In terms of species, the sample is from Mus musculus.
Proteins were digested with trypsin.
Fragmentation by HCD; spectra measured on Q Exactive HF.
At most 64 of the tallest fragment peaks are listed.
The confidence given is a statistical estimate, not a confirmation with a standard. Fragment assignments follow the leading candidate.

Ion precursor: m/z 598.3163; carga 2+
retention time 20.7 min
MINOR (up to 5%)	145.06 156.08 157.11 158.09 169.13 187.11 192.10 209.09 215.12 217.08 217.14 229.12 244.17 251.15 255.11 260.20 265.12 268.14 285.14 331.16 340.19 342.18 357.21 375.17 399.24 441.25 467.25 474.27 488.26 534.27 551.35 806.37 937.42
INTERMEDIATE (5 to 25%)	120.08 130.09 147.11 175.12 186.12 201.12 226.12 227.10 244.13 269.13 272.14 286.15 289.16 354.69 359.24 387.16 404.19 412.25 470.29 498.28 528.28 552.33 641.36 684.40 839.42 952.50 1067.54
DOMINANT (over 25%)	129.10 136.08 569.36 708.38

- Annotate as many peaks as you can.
  175.12 y1 | 359.24 y3 | 474.27 y4 | 708.38 y6 | 354.69 y6++ | 839.42 y7 | 952.50 y8 | 1067.54 y9 | 534.27 y9++ | 244.13 b2 | 357.21 b3 | 488.26 b4 | 157.11 y1-H2O | 158.09 y1-NH3 | 226.12 b2-H2O | 227.10 b2-NH3 | 340.19 b3-NH3 | 342.18 internal-LMP

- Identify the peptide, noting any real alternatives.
  KDLMPHDLAR
P(correct): 99%

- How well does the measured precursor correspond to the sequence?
  Referenced to the computed m/z of 598.3162, the error is +0.1 ppm.

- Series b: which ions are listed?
  b2, b3 and b4.